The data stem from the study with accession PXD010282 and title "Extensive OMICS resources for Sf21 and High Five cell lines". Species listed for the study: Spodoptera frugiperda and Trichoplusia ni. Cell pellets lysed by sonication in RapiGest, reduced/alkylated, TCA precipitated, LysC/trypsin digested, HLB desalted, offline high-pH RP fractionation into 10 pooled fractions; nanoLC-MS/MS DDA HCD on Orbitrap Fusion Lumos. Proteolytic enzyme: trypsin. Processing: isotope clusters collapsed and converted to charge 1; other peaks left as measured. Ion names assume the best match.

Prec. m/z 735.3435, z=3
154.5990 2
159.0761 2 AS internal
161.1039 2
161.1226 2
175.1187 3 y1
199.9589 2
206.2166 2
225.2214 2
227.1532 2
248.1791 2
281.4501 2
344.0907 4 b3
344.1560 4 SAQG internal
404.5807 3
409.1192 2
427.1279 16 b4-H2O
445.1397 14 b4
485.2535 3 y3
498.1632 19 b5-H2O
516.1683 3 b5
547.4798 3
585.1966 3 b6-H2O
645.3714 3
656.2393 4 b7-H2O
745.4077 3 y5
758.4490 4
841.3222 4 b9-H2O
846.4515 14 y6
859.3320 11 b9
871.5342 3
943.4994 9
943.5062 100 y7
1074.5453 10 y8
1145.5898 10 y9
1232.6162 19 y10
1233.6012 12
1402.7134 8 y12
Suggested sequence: C[Pyro-carbamidomethyl]AETASAQGISAMPTFIFYR, 70%
Precursor neutral mass: 2203.009 Da